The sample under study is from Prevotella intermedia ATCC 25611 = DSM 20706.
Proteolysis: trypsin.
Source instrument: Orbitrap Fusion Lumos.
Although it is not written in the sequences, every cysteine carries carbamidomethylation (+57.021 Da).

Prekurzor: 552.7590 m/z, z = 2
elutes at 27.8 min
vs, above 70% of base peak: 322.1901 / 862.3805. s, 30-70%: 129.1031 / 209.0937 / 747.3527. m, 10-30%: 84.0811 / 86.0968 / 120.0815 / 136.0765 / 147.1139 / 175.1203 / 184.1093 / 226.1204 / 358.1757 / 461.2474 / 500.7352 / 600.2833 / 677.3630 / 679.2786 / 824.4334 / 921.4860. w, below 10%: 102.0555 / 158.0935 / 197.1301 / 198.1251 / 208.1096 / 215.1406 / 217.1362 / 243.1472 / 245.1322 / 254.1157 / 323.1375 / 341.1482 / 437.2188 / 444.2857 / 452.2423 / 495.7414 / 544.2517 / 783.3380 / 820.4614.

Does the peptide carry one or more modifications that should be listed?
No, none.

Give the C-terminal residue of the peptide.
That is arginine (R).

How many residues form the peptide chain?
8 amino acid residues.

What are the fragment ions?
- y1 +R, 175.1203
- y2 +F, 322.1901
- y3 +D, 437.2188
- y4 +Y, 600.2833
- y5 +F, 747.3527
- y6 +D, 862.3805
- y7(2+) +K, 495.7414
- b2 +NK, 243.1472
- b3 +D, 358.1757
- b6 +FYD, 783.3380
- y1-NH3, 158.0935
- b2-NH3, 226.1204
- b3-NH3, 341.1482
- prec-NH3(2+), 544.2517
- imm(K-NH3), 84.0811
- imm(F), 120.0815
- imm(Y), 136.0765

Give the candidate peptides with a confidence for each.
1. NKDFYDFR [0.99]

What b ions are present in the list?
b2, b3 and b6.